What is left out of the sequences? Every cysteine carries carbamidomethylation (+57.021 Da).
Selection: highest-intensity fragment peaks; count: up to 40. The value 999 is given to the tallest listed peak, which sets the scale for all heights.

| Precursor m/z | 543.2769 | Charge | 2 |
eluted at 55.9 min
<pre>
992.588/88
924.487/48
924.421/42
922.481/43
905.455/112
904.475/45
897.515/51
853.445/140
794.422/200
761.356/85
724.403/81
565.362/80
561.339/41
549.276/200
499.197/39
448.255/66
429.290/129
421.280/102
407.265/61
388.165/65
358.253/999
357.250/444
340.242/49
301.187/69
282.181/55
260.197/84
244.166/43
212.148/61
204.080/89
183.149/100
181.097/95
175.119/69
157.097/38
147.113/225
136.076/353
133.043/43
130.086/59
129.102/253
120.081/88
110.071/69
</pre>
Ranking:
- YQCNIFLK, probability 99%
PTMs: only the fixed ones; Elemental formula: C50H76N12O13S; Error: +1.6 ppm; Share of listed intensity explained: 32%; Bond coverage: 5 of 7; Residues the ladder does not order: C3-I5
Peak annotations:
120.081	imm F
129.102	y1-H2O
130.086	y1-NH3
133.043	imm C(cam)
136.076	imm Y
147.113	y1
260.197	y2
388.165	int(CNI)
407.265	y3
794.422	y6
905.455	y7-NH3
922.481	y7
Apparently also in the isolation window: CAEYLFGPK [z=2] - y2 244.166, y3 301.187, y4 448.255, y5 561.339, y6 724.403, y7 853.445, y8 924.487

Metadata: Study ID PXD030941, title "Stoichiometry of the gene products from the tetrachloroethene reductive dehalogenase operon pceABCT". Proteolytic enzyme: trypsin. Recorded on Orbitrap Exploris 480.